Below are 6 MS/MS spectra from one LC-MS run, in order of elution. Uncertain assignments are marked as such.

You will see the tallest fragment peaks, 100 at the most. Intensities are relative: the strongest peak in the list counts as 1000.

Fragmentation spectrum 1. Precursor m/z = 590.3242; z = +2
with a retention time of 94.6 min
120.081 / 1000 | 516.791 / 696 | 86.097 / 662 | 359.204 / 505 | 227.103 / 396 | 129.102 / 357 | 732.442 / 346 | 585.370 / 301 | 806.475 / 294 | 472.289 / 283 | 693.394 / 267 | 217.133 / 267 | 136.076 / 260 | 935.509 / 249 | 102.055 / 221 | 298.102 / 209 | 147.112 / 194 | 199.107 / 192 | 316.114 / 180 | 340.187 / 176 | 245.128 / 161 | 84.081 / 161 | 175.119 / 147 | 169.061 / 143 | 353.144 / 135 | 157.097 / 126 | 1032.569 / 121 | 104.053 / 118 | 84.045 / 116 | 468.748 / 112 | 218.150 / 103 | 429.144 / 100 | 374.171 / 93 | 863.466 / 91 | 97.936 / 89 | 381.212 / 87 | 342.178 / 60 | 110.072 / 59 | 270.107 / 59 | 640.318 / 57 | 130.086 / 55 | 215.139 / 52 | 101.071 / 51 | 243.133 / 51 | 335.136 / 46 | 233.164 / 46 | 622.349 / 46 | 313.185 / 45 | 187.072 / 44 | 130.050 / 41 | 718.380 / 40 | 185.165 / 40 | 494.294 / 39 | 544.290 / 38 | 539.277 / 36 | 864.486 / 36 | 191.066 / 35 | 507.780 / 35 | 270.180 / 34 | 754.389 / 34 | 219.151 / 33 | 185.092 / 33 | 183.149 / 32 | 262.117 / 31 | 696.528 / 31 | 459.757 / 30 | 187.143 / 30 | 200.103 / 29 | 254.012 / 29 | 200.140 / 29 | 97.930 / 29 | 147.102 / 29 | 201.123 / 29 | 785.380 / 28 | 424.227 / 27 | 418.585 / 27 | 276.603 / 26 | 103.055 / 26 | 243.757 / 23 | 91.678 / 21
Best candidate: FPELAQLYAK
ID confidence: firm
Peak annotations:
F immonium	120.081
y(9)^2	516.791
L/I immonium	86.097
internal-PE	227.103
y(1)-H2O	129.102
y(7)	806.475
y(6)	693.394
a(2)	217.133
Y immonium	136.076
y(8)	935.509
E immonium	102.055
y(1)	147.112
internal-PE-CO	199.107
internal-PEL	340.187
b(2)	245.128
K-NH3 immonium	84.081
y(9)	1032.569
E-H2O immonium	84.045
y(2)	218.150
b(3)	374.171
y(3)	381.212
y(1)-NH3	130.086
internal-EL-CO	215.139
Q immonium	101.071
internal-EL	243.133
y(5)	622.349
internal-LAQ	313.185
y(4)	494.294
internal-PELAQ	539.277
y(9)-H2O^2	507.780
y(2) isotope	219.151
y(8)-NH3^2	459.757
internal-AQ	200.103
y(2)-H2O	200.140
y(2)-NH3	201.123

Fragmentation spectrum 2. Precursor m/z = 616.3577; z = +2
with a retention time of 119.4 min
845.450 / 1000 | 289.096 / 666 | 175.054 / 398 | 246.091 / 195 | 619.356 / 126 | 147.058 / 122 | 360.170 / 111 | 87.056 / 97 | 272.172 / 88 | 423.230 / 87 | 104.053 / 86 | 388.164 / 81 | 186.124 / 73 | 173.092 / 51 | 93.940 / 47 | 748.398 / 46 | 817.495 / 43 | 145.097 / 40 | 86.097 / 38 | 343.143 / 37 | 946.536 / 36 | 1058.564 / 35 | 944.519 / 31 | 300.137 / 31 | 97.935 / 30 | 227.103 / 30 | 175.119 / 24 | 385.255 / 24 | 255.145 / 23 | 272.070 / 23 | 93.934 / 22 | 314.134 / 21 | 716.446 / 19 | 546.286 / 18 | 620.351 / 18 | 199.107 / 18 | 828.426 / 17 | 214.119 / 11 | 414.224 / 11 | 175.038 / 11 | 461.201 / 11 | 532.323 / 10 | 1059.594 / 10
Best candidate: TALETAMLLLR
ID confidence: good
Peak annotations:
M immonium	104.053
b(2)	173.092
y(7)	817.495
a(2)	145.097
L/I immonium	86.097
y(8)	946.536
b(9)	944.519
y(1)	175.119
y(6)	716.446

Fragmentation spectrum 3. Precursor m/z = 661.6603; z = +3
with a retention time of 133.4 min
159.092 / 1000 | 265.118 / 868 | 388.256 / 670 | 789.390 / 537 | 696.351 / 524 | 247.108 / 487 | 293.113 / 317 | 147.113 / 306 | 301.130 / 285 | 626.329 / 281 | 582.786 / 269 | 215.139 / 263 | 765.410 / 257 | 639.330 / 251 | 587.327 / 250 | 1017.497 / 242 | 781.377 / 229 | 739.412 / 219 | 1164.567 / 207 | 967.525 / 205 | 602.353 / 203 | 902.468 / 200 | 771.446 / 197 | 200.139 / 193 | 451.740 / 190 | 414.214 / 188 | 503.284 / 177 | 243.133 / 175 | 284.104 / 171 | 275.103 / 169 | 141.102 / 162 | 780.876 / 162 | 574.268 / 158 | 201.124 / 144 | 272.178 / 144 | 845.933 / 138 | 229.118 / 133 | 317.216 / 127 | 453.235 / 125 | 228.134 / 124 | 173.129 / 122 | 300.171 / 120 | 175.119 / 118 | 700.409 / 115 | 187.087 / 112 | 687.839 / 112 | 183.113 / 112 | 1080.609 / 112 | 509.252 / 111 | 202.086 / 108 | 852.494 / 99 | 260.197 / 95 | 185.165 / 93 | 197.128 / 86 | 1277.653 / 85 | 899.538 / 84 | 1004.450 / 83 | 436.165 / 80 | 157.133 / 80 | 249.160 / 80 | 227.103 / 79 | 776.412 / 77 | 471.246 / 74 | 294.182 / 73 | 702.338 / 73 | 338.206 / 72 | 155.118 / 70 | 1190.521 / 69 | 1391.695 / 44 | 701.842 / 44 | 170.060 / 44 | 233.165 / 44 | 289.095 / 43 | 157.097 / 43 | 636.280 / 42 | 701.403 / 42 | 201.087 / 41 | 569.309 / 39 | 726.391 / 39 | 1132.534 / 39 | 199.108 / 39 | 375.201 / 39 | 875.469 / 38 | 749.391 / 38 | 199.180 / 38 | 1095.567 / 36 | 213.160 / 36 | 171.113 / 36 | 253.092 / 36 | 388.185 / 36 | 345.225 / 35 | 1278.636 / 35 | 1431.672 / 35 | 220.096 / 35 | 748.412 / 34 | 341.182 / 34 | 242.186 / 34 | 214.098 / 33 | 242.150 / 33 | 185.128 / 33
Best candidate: EYLWNLFDHYVDAGLK
ID confidence: firm
Peak annotations:
W immonium	159.092
a(2)	265.118
y(4)	388.256
y(13)^2	789.390
y(12)^2	696.351
b(2)	293.113
y(1)	147.113
internal-WN	301.130
y(10)^2	582.786
y(7)	765.410
y(11)^2	639.330
y(9)	1017.497
y(13)-NH3^2 isotope	781.377
y(10)	1164.567
y(6)	602.353
y(8)	902.468
internal-NL-CO	200.139
y(8)^2	451.740
internal-LWN	414.214
y(5)	503.284
b(2)-H2O	275.103
y(13)-NH3^2	780.876
b(4)-H2O	574.268
internal-LW-CO	272.178
y(14)^2	845.933
y(3)	317.216
internal-NL	228.134
internal-LW	300.171
y(12)-NH3^2	687.839
y(9)^2	509.252
y(2)	260.197
y(11)	1277.653
y(12)	1391.695
internal-NLF	375.201
internal-GL	171.113
internal-DH	253.092
b(3)-H2O	388.185
y(2)-H2O	242.186
internal-AGL	242.150

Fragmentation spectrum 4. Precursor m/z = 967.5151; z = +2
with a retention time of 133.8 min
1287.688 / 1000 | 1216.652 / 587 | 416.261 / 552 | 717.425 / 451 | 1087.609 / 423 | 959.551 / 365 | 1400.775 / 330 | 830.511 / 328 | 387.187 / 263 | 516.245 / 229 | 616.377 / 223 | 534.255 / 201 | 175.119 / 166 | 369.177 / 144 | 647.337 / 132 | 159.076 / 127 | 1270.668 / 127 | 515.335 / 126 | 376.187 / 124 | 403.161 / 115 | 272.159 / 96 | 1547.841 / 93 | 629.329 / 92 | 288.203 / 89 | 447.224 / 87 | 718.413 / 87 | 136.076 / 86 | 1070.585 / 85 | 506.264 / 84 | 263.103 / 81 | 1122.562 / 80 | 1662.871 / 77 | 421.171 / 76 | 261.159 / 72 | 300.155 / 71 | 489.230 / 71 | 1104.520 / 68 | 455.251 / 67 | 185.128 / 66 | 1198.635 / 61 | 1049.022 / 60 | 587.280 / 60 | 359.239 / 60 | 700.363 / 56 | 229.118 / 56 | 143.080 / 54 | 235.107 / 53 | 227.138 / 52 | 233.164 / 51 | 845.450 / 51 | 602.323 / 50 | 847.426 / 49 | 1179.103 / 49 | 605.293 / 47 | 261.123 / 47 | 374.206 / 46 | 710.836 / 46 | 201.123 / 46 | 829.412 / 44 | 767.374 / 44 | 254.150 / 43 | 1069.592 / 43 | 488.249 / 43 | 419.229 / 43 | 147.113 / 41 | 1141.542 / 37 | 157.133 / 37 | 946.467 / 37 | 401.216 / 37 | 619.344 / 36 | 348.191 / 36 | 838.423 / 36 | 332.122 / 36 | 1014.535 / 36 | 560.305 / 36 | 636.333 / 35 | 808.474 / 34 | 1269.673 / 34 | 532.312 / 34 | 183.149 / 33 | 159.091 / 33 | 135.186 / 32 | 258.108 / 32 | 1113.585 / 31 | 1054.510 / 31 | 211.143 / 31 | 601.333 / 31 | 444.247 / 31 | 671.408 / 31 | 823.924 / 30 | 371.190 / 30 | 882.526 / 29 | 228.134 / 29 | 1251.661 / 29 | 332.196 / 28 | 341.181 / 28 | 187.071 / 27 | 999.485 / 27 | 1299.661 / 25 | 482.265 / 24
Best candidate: SALDFLAEQEITTVGALR
ID confidence: firm
Peak annotations:
y(12)	1287.688
y(11)	1216.652
y(4)	416.261
y(7)	717.425
y(10)	1087.609
y(9)	959.551
y(13)	1400.775
y(8)	830.511
b(4)	387.187
b(5)-H2O	516.245
y(6)	616.377
b(5)	534.255
y(1)	175.119
b(4)-H2O	369.177
b(6)	647.337
b(2)	159.076
y(12)-NH3	1270.668
y(5)	515.335
internal-LDF	376.187
b(3)	272.159
y(14)	1547.841
b(6)-H2O	629.329
y(2)	288.203
internal-ALDF	447.224
y(10)-NH3	1070.585
a(5)	506.264
internal-DF	263.103
y(15)	1662.871
internal-FL	261.159
internal-ALD	300.155
b(10)	1104.520
internal-AL	185.128
y(11)-H2O	1198.635
y(3)	359.239
b(7)-H2O	700.363
internal-LD	229.118
internal-DF-CO	235.107
internal-FL-CO	233.164
b(8)	847.426
internal-TV	201.123
b(8)-H2O	829.412
b(3)-H2O	254.150
y(10)-H2O	1069.592
internal-AL-CO	157.133
a(6)	619.344
y(12)-H2O	1269.673
internal-EQ	258.108
internal-QEI	371.190
internal-VGA	228.134
internal-FLA	332.196

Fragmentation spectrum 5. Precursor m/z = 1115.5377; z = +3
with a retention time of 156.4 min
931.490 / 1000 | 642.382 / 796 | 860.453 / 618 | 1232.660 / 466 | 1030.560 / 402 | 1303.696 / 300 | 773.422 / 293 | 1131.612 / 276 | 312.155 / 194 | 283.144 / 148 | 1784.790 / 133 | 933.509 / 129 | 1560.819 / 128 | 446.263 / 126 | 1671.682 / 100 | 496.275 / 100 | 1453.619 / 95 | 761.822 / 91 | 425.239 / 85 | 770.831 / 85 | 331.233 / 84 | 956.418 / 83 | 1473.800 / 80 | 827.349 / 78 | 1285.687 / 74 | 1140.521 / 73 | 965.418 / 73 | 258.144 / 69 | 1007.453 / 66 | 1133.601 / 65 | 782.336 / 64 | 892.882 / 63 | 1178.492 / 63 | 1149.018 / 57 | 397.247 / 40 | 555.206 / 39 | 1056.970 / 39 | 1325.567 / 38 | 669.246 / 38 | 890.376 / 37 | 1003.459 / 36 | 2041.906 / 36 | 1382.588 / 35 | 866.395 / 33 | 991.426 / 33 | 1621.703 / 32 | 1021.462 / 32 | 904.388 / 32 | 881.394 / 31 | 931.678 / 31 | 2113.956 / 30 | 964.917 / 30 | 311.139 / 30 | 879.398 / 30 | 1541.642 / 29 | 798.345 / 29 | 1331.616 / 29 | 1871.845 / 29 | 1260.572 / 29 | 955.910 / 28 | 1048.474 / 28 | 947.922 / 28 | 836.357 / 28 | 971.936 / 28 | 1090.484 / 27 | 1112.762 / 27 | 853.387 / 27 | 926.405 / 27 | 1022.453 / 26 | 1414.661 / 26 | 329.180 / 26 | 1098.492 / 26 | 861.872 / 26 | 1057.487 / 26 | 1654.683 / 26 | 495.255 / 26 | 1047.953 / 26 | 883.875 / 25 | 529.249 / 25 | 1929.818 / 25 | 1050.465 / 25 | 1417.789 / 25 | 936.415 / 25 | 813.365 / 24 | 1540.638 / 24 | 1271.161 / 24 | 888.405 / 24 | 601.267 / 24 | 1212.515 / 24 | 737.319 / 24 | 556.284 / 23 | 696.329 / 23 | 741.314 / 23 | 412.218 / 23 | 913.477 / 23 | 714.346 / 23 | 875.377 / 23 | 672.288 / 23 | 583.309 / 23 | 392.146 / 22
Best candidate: YFEDNIVC[+57.0215]HFGASMISGLATTVASMPVDIAK
ID confidence: firm
Peak annotations:
y(9)	931.490
y(6)	642.382
y(8)	860.453
y(12)	1232.660
y(10)	1030.560
y(13)	1303.696
y(7)	773.422
y(11)	1131.612
internal-PVD	312.155
a(2)	283.144
b(15)	1784.790
y(16)	1560.819
y(4)	446.263
b(14)	1671.682
internal-PVDIA	496.275
b(12)	1453.619
b(13)-H2O^2	761.822
internal-PVDI	425.239
b(13)^2	770.831
y(3)	331.233
b(17)-NH3^2	956.418
y(15)	1473.800
b(14)-H2O^2	827.349
y(13)-H2O	1285.687
internal-ISG	258.144
b(6)	782.336
b(15)^2	892.882
b(9)	1178.492
b(21)-H2O^2	1149.018
b(4)	555.206
b(19)^2	1056.970
b(10)	1325.567
b(5)	669.246
b(18)	2041.906
b(11)	1382.588
b(18)^2	1021.462
b(7)	881.394
b(17)^2	964.917
b(2)	311.139
b(13) isotope	1541.642
b(16)	1871.845
b(17)-H2O^2	955.910
b(19)-NH3^2	1048.474
b(14)^2	836.357
internal-SGLA	329.180
b(20)-H2O^2	1098.492
b(14)-NH3	1654.683
b(15)-H2O^2	883.875
b(16)^2	936.415
b(13)	1540.638
y(9)-H2O	913.477
internal-FED	392.146

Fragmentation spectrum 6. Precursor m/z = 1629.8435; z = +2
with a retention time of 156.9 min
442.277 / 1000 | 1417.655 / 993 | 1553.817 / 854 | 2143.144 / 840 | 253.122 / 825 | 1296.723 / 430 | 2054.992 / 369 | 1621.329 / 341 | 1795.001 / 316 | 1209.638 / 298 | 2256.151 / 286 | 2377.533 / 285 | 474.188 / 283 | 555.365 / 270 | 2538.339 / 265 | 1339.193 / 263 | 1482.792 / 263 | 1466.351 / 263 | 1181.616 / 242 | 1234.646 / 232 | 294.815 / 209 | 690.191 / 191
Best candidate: FTPMMNPALLNSFLQASVSGLQNNQLPAVR
ID confidence: tentative
Peak annotations:
y(4)	442.277
y(15)	1553.817
y(20)	2143.144
y(12)	1296.723
parent-NH3^2	1621.329
y(17)	1795.001
internal-PMMN	474.188
y(5)	555.365
y(14)	1482.792

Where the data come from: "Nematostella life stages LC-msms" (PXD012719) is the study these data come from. The sample was taken from Nematostella vectensis. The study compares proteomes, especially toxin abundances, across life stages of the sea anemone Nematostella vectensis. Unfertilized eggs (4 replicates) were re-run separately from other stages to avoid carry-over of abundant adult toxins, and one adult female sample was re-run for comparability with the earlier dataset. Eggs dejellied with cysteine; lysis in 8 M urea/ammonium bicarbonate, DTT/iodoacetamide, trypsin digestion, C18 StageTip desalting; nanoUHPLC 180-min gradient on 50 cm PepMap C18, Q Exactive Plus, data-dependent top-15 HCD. Proteolytic enzyme: trypsin. Peptides were fragmented with HCD.